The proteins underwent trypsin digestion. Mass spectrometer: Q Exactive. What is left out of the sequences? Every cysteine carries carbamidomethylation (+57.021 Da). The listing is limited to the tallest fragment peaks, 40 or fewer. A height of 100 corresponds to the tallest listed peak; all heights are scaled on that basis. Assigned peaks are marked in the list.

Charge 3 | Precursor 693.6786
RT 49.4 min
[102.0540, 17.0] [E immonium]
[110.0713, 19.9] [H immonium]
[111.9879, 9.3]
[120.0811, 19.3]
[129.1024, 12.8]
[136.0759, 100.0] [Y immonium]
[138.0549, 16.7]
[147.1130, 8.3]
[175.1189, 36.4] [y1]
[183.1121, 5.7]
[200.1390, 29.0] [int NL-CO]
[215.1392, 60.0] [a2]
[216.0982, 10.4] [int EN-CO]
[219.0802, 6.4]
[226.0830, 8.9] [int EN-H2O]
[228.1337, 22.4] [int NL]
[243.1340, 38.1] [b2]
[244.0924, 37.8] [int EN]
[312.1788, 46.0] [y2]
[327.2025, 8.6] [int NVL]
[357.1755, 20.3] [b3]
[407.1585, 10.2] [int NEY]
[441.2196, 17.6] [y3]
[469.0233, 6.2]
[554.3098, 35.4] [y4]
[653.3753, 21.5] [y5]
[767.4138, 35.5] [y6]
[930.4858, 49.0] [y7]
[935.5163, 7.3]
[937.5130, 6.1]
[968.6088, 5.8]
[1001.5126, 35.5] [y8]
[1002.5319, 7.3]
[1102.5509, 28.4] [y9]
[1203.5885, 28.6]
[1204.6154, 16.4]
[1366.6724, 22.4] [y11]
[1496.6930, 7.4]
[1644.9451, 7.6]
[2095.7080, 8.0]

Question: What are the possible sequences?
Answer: {"IENLNEYTTAYNVLEHR": "very high"}

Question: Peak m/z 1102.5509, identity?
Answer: The peak at m/z 1102.5509 is assigned to y9, which represents the last 9 residues (TAYNVLEHR), charge 1+.

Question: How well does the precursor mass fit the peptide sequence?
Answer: +3.4 ppm, based on a calculated m/z of 693.6762.

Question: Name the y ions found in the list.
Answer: y1, y2, y3, y4, y5, y6, y7, y8, y9 and y11.